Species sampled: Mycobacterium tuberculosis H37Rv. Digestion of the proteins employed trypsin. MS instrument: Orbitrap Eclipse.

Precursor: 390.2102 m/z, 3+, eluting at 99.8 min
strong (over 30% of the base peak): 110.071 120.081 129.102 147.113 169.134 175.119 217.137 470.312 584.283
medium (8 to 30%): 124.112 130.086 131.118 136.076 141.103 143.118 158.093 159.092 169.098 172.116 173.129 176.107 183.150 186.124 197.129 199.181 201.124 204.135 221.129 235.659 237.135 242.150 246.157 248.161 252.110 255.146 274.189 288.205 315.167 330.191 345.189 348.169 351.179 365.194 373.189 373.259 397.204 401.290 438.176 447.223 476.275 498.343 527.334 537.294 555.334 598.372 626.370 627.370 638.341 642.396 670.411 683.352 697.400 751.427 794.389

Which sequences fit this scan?
LMLQVHNEGK
Assignment confidence: 0.99

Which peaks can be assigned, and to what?
immonium H: 110.071
y1-H2O: 129.102
y1-NH3: 130.086
y1: 147.113
y2-H2O: 186.124
y2: 204.135
a2: 217.137
y3-H2O: 315.167
internal VHN: 351.179
internal QVH: 365.194
y7-H2O++: 397.204
internal HNEG: 438.176
y4: 447.223
y5: 584.283
y6: 683.352
y7-NH3: 794.389
Probably co-isolated: TSRPLAAPVVR, 3+, precursor 389.57. Ions: y1 175.119, y2 274.189, b3 345.189, y3 373.259, y4 470.312, b6 626.370, b7 697.400